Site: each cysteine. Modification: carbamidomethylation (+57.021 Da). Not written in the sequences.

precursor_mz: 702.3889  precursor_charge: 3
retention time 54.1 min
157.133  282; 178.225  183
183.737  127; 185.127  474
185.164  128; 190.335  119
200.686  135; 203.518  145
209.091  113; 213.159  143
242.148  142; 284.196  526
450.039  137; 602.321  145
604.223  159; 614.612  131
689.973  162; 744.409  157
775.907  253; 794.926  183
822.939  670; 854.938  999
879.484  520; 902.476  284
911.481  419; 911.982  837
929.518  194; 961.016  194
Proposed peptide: ALVIGTGFSGLGM[Oxidation]AIELQRR [possible]
What each peak is: 775.907: y14^2, 854.938: y16^2, 911.481: y17^2, 961.016: y18^2, 185.127: b2, 284.196: b3, 822.939: y16-CH4SO^2, 879.484: y17-CH4SO^2, 902.476: y17-H2O^2, 157.133: a2, 185.164: internal LV-CO, 213.159: internal LV, 242.148: internal LQ, 911.982: y17^2+i

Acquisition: Source organism: Mycolicibacterium smegmatis. Recorded for this sample: material: cells; genotype: CarD-FLAG; treatment: anhydrotetracycline induction; dose: 1 ng/mL anhydrotetracycline; time: stationary phase (24 h); medium: Middlebrook 7H9 with 0.2% glycerol and 0.05% Tween 80; extract: anti-FLAG immunoprecipitation eluate. Proteolysis: trypsin. These are HCD spectra acquired on Orbitrap Fusion Lumos.